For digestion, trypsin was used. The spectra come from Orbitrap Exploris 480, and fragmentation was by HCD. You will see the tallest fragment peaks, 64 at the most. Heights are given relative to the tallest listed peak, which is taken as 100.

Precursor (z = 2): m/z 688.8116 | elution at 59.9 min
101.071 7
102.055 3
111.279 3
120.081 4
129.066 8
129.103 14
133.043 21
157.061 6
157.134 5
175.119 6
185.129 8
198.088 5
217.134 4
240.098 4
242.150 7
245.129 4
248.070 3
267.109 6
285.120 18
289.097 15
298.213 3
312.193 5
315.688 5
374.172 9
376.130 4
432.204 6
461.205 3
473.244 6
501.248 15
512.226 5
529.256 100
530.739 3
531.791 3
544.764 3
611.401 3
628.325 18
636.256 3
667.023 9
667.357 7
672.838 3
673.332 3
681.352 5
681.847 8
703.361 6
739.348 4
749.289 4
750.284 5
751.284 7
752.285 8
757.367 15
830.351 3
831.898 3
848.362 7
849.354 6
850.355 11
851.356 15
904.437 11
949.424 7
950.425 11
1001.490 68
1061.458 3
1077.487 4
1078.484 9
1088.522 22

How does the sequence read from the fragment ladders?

Precursor m/z 688.8116, charge 2+, neutral mass 1375.609 Da.

In the y series, reading runs from the C-terminus and begins at water plus a proton (19.018):
y1 175.119: +156.101 = R
y3 432.204: +257.085 = possibly C(+57.02) + P, or E + Q (order not shown)
y4 529.256: +97.052 = P
y5 628.325: +99.069 = V
y6 757.367: +129.042 = E
y7 904.437: +147.070 = F
y8 1001.490: +97.053 = P
y9 1088.522: +87.032 = S
From the last y ion up to MH+: 288.09 = possibly C(+57.02) + Q (order not shown)

b series, read from the N-terminus, starting from a proton (1.007):
b(n) 129.066: +128.059 = possibly Q, or A + G (order not shown)
b(n) 289.097: +160.031 = C(+57.02)
b(n) 376.130: +87.033 = S
b(n) 749.289: +373.159 = a gap of unknown composition
b(n) 848.362: +99.073 = V

So far the sequence reads <gap 128.059>C[Carbamidomethyl]SPFEVP<gap 257.085>R, with masses in place of the unread parts.

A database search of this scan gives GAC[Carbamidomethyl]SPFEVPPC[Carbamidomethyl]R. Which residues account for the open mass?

128.059 = GA (calculated 128.059)
257.085 = PC[Carbamidomethyl] (calculated 257.083)
The whole peptide comes to 1375.601 Da, against 1375.609 measured.

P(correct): 99%
Ions assigned: 101.071 a2 | 102.055 Imm-E | 120.081 Imm-F | 129.066 b2 | 133.043 Imm-C(cam) | 175.119 y1 | 217.134 internal PF-CO | 245.129 internal PF | 248.070 internal C[Carbamidomethyl]S | 289.097 b3 | 374.172 internal PFE | 376.130 b4 | 432.204 y3 | 461.205 internal SPFE | 473.244 internal PFEV | 501.248 y8++ | 512.226 y4-NH3 | 529.256 y4 | 544.764 y9++ | 628.325 y5 | 749.289 b7 | 757.367 y6 | 830.351 b8-H2O | 848.362 b8 | 904.437 y7 | 1001.490 y8 | 1088.522 y9